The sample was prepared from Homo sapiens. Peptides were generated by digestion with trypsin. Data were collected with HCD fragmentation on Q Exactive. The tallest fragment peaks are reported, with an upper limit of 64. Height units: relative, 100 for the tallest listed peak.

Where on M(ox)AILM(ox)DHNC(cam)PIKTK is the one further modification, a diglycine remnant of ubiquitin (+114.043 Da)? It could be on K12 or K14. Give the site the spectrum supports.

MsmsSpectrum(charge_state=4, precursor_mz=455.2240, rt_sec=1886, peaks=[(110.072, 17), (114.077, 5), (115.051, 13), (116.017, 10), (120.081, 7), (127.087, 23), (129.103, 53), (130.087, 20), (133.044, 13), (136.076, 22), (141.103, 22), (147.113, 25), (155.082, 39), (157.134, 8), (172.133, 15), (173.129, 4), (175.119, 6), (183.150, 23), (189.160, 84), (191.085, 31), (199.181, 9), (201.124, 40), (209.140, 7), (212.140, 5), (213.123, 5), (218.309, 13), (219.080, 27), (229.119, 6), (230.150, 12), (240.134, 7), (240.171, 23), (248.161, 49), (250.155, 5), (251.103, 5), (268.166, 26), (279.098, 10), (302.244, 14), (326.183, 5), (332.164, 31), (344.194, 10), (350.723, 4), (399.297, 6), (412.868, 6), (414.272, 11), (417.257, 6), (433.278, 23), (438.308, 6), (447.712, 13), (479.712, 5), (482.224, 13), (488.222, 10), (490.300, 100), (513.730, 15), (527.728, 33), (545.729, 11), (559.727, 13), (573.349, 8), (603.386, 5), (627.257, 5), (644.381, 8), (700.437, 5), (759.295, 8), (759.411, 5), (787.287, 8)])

ion(s): y1 at 147.113 and y2 at 248.161 | fits: K12 | does not fit: K14. The modification lies on K12, hence M(ox)AILM(ox)DHNC(cam)PIK(gg)TK.

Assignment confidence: confident
Peak annotations:
mz,ion
110.072,imm(H)
129.103,y1-18
130.087,y1-17
133.044,imm(C(cam))
147.113,y1
155.082,b2-64
191.085,a2
219.080,b2
230.150,y2-18
248.161,y2
268.166,b3-64
332.164,b3
350.723,y5^2
479.712,b8^2
490.300,y3
559.727,b9^2
603.386,y4
700.437,y5